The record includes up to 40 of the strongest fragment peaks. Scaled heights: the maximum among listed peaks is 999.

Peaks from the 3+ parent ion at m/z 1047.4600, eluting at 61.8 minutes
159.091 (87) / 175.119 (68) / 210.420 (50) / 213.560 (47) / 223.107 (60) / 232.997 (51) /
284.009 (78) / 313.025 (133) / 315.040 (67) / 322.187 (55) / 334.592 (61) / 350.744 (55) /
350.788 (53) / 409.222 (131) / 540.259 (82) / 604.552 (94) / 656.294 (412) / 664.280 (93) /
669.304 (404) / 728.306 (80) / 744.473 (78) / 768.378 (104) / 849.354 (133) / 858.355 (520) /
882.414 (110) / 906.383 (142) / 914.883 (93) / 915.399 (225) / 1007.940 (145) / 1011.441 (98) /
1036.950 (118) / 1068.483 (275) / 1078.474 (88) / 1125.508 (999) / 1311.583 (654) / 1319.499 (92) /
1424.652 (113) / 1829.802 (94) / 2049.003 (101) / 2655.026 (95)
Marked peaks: 175.12: y1 +R, 322.19: y2 +F, 409.22: y3 +S, 540.26: y4 +M, 669.30: y5 +E, 768.38: y6 +V, 882.41: y7 +N, 1011.44: y8 +E, 1068.48: y9 +G, 1125.51: y10 +G, 1311.58: y11 +W, 656.29: y11++, 1424.65: y12 +I, 664.28: b5, 728.31: b12++, 858.36: b14++ +ME, 914.88: b15++ +I, 1007.94: b16++ +W, 849.35: b14-H2O++, 906.38: b15-NH3++, 223.11: a2, 159.09: imm(W)
What it could be:
1. SYFEHIGTYDNQMEIWGGENVEMSFR selected as M+1 (prob. 90%)
Molecular formula: C139H195N35O45S2
Monoisotopic mass: 3138.3488 Da
Intensity explained: 75%
Cleavages seen: 14 of 25
Source protein: Polypeptide N-acetylgalactosaminyltransferase 6 (GALNT6, Q8NCL4)
Position in protein: 364-389
Precursor neutral mass: 3139.358 Da (M+1 peak)
Stretches of unproven order: S1-H5, I6-Q12, M13-E14

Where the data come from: The sample originates from Homo sapiens. Peptides were produced with trypsin as the protease. Dissociation method: HCD.